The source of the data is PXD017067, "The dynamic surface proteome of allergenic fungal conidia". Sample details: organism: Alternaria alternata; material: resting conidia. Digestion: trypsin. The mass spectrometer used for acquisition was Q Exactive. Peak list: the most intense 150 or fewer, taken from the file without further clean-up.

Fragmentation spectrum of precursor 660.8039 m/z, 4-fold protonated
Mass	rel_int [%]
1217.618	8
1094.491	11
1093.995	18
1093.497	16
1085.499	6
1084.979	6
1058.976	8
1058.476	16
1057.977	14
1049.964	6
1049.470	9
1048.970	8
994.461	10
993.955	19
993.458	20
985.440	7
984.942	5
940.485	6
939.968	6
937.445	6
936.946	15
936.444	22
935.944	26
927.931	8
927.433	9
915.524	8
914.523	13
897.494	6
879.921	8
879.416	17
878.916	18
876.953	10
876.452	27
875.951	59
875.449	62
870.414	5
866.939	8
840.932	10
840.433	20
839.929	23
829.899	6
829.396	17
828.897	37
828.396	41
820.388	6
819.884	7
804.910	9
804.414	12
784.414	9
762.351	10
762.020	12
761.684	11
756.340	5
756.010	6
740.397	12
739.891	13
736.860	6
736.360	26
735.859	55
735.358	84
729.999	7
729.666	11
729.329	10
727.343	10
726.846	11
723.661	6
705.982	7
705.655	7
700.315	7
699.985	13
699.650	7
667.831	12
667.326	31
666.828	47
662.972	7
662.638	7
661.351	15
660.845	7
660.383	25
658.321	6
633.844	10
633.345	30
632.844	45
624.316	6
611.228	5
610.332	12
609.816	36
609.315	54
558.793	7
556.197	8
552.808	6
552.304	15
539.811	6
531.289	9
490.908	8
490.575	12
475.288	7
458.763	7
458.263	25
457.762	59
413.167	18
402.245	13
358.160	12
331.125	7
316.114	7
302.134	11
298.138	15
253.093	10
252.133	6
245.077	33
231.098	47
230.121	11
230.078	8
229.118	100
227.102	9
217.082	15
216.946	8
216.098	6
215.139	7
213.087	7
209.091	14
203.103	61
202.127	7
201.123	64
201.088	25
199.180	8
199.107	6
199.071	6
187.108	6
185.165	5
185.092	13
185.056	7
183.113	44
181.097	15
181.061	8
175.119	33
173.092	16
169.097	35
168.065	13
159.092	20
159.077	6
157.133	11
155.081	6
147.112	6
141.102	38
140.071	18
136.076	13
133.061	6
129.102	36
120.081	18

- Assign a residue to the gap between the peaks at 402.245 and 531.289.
  They sit 129.044 apart, and that matches glutamate (E) (residue mass 129.043).

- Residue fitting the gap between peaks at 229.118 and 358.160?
  Delta = 129.042; match: glutamate (E) (residue mass 129.043).

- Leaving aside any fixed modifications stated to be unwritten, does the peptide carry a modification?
  Nope.

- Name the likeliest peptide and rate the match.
  LDEPAEDNTWHDTSDLNRENLR
Reliability: 0.99

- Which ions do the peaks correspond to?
  internal PA-CO (141.102), immonium W (159.092), internal PA (169.097), internal AE-CO (173.092), y1 (175.119), internal DT-H2O (199.071), internal EP-CO (199.107), internal AE (201.088), a2 (201.123), a2 isotope (202.127), internal EP-H2O (209.091), internal NT (216.098), internal DT (217.082), internal EP (227.102), b2 (229.118), internal DN (230.078), b2 isotope (230.121), internal DE (245.077), internal HD (253.093), internal EPA (298.138), internal AED (316.114), internal DNT (331.125), b3 (358.160), y3 (402.245), internal DEPA (413.167), y7++ (457.762), y7++ isotope (458.263), y7++ 2nd isotope (458.763), y12+++ (490.575), y12+++ isotope (490.908), y4 (531.289), y9++ (558.793), y10++ (609.315), y10++ isotope (609.816), y11-NH3++ (658.321), y16+++ (662.638), y16+++ isotope (662.972), y11++ (666.828), y11++ isotope (667.326), y11++ 2nd isotope (667.831), y17+++ (705.655), y12-NH3++ (726.846), y12-NH3++ isotope (727.343), y18+++ (729.329), y18+++ isotope (729.666), y18+++ 2nd isotope (729.999), y12++ (735.358), y12++ isotope (735.859), y12++ 2nd isotope (736.360), y12++ 3rd isotope (736.860), y19+++ (761.684), y19+++ isotope (762.020), y19+++ 2nd isotope (762.351), y13-NH3++ (819.884), y13-NH3++ isotope (820.388), y13++ (828.396), y13++ isotope (828.897), y13++ 2nd isotope (829.396), y13++ 3rd isotope (829.899), y14-NH3++ (870.414), y14++ (878.916), y14++ isotope (879.416), y14++ 2nd isotope (879.921), y7-NH3 (897.494), y7 (914.523), y7 isotope (915.524), y15-NH3++ (927.433), y15-NH3++ isotope (927.931), y15++ (935.944), y15++ isotope (936.444), y15++ 2nd isotope (936.946), y15++ 3rd isotope (937.445), y16-NH3++ (984.942), y16-NH3++ isotope (985.440), y16++ (993.458), y16++ isotope (993.955), y16++ 2nd isotope (994.461), y17-H2O++ (1048.970), y17-H2O++ isotope (1049.470), y17-H2O++ 2nd isotope (1049.964), y17++ (1057.977), y17++ isotope (1058.476), y17++ 2nd isotope (1058.976), y18-NH3++ (1084.979), y18++ (1093.497), y18++ isotope (1093.995), y18++ 2nd isotope (1094.491), y10 (1217.618)

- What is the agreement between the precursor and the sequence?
  Expected m/z 660.8035; deviation +0.6 ppm.

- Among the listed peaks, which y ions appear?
  y1, y3, y4, y7, y9, y10, y11, y12, y13, y14, y15, y16, y17, y18 and y19.